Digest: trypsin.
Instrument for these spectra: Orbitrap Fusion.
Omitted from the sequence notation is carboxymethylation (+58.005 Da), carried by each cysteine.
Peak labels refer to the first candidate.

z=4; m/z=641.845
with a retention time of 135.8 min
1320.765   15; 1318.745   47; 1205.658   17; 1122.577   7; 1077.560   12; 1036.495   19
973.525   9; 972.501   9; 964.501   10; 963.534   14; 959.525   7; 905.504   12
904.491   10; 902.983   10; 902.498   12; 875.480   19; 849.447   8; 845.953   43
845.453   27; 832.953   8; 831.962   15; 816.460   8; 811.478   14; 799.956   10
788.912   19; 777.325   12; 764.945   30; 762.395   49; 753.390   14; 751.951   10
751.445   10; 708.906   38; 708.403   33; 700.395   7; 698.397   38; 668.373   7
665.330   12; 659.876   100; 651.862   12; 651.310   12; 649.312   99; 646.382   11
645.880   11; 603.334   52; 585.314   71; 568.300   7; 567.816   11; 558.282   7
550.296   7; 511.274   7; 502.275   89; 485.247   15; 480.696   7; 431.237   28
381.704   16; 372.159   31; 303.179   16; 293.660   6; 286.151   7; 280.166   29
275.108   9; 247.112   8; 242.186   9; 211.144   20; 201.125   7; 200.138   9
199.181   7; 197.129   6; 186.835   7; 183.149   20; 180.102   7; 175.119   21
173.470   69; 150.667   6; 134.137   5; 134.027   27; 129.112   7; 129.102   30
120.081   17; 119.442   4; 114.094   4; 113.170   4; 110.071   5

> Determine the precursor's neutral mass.
Take the m/z, subtract 1.00728, multiply what remains by 4, and you get 2563.351 Da.

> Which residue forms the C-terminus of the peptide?
Arginine, R.

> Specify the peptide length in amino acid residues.
It has 22 residues.

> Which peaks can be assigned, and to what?
- y1, 175.119
- y2, 303.179
- y3, 431.237
- y4, 502.275
- y5, 649.312
- y6, 762.395
- y6++, 381.704
- y7, 875.480
- y8, 1036.495
- b2, 242.186
- b9++, 511.274
- b10++, 567.816
- b11, 1205.658
- b11++, 603.334
- b12, 1318.745
- b12++, 659.876
- b13++, 708.403
- b14++, 764.945
- b15++, 845.453
- y2-NH3, 286.151
- y4-NH3, 485.247
- y5-CH4SO, 585.314
- y6-CH4SO, 698.397
- y7-CH4SO, 811.478
- y8-CH4SO, 972.501
- b7-H2O, 751.445
- int(LP-CO), 183.149
- int(LP), 211.144
- int(LC-CO), 247.112
- int(LC), 275.108
- int(PLC), 372.159
- imm. H, 110.071
- b13++ M+1, 708.906
- b15++ M+1, 845.953

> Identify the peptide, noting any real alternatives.
LKDALLDHDLALPLCLLM[Oxidation]AQQR - 0.99

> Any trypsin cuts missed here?
1 found, after K2.

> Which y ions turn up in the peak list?
y1, y2, y3, y4, y5, y6, y7 and y8.

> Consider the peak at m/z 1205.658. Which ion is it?
The peak at m/z 1205.658 is the ion b11, which here means the first 11 residues (LKDALLDHDLA), charge 1+.

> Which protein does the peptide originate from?
THO complex subunit 2 (THOC2, Q8NI27), residues 729 to 750.